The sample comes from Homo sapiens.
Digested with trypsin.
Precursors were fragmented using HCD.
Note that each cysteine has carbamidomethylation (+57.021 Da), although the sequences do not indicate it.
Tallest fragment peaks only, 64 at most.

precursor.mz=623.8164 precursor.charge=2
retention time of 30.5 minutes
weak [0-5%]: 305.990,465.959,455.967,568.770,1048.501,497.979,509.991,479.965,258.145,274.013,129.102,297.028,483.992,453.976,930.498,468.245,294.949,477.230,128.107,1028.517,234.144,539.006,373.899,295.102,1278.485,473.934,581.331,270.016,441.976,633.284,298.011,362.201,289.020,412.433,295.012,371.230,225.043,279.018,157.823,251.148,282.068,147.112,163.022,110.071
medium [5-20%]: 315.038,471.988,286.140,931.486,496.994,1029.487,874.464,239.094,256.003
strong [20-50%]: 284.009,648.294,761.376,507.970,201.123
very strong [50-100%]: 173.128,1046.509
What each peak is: {"147.112": "y1 +K", "234.144": "y2 +S", "362.201": "y3 +Q", "477.230": "y4 +D", "648.294": "y6 +GN", "761.376": "y7 +L", "874.464": "y8 +L", "931.486": "y9 +G", "1046.509": "y10 +N[+0.9840]", "201.123": "b2 +TV", "129.102": "y1-H2O", "1029.487": "y10-NH3", "468.245": "b5-H2O", "581.331": "b6-H2O", "173.128": "a2", "286.140": "internal-N[+0.9840]GL"}
First choice: TVN[+0.9840]GLLGNDQSK [99%]
PTMs: deamidation on N3
Elemental formula: C51H87N15O21
Precursor mass error: -1.5 ppm
Matched intensity: 60%
Neutral mass: 1245.618 Da